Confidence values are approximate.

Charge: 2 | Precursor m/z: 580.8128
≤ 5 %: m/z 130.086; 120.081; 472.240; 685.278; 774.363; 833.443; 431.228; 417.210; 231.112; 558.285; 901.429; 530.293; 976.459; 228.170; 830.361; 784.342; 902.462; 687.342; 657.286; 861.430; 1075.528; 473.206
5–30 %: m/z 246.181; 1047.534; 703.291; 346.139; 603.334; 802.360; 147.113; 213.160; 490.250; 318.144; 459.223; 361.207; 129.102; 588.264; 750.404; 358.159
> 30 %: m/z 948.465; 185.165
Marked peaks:
246.181 y2
603.334 y5
147.113 y1
490.250 y4
361.207 y3
129.102 y1-H2O
130.086 y1-NH3
472.240 y4-H2O
558.285 b5
530.293 a5
228.170 y2-H2O
Best match: NKSVELEDVK [very high, 98%]
Molecular formula: C49H85N13O19; Precursor mass error: +2.2 ppm; Share of listed intensity explained: 23%; Backbone bonds with an ion: 5 of 9; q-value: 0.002; Observed mass: 1159.611 Da

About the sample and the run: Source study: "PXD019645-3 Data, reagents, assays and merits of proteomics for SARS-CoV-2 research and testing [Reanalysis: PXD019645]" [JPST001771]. Sample conditions: material: cells. Cleavage enzyme: trypsin. The instrument was Orbitrap Fusion Lumos.